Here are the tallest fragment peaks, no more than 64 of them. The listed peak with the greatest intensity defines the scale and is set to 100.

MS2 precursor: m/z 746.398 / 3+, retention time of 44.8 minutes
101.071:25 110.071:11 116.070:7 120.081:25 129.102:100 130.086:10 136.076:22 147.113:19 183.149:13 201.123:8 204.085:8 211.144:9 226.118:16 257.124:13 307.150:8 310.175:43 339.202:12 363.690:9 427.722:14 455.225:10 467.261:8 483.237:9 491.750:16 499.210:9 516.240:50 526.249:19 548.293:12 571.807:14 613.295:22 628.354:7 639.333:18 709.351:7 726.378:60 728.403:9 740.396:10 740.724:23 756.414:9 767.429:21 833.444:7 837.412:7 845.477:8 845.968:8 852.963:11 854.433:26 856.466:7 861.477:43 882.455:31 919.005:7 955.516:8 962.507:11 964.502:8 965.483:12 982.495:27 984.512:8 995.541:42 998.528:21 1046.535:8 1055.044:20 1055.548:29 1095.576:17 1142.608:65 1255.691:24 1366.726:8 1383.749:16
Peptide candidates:
- KNASDPIQQLFLDKLSEYK: 99%
Modifications: none; Molecular formula: C101H161N25O32; Theoretical neutral mass: 2236.1739 Da; Matched intensity: 89%; Backbone bonds with an ion: 15 of 18; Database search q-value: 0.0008
Assignments:
mz,ion
129.102,y1-H2O
1142.608,y9
726.378,b7
516.240,b5
861.477,y14++
310.175,y2
995.541,y8
882.455,y7
1055.548,y18++ isotope
982.495,b9
854.433,b8
120.081,Imm-F
101.071,Imm-Q
1255.691,y10
740.724,precursor-NH3+++
613.295,b6
136.076,Imm-Y
767.429,y6
1055.044,y18++
526.249,y4
147.113,y1
639.333,y5
1095.576,b10
226.118,b2-NH3
491.750,b9++
1383.749,y11
427.722,b8++
571.807,y9++
257.124,int QQ
183.149,int PI-CO
339.202,int PIQ
548.293,b10++
852.963,y14-NH3++
962.507,y16++
740.396,precursor-H2O+++
130.086,y1-NH3
756.414,y12++
211.144,int PI
483.237,b9-NH3++
499.210,b5-NH3
363.690,b7++
201.123,int LS
964.502,b17++
1046.535,y18-NH3++
307.150,b6++
1366.726,y11-NH3
467.261,int PIQQ
709.351,b7-NH3
837.412,b8-NH3
628.354,y10++
856.466,b15++

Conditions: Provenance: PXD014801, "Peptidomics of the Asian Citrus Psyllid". The biological source of the sample is Diaphorina citri. The experiment did not involve protease digestion of the sample. Instrument = Orbitrap Fusion Lumos.